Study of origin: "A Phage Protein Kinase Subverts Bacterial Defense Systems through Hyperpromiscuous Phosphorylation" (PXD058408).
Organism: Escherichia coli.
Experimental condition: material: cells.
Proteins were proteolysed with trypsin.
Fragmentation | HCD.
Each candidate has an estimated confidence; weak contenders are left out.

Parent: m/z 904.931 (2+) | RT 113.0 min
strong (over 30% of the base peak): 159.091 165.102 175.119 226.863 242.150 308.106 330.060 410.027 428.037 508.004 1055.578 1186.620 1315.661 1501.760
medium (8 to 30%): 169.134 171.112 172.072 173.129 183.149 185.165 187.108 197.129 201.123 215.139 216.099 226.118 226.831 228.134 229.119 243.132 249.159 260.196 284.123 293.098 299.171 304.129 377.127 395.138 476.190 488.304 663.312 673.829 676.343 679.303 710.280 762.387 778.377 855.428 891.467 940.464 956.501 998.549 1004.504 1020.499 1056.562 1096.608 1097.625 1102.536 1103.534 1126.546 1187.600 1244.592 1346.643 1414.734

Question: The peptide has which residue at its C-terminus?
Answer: K, that is, lysine.

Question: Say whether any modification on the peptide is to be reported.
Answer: Yes, this peptide has carbamidomethylation on C2.

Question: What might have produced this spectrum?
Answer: {"FC(cam)SVEMGSFYLDIIK": "99%"}

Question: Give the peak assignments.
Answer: 260.196: y(2); 488.304: y(4); 998.549: y(8); 1055.578: y(9); 1186.620: y(10); 1315.661: y(11); 1414.734: y(12); 1501.760: y(13); 308.106: b(2); 395.138: b(3); 377.127: b(3)-H2O

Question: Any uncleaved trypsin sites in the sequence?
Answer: No site was missed.

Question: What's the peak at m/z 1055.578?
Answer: Assignment for m/z 1055.578: y(9), i.e. the last 9 residues (GSFYLDIIK), charge 1+.

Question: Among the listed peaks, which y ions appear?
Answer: y2, y4, y8, y9, y10, y11, y12 and y13.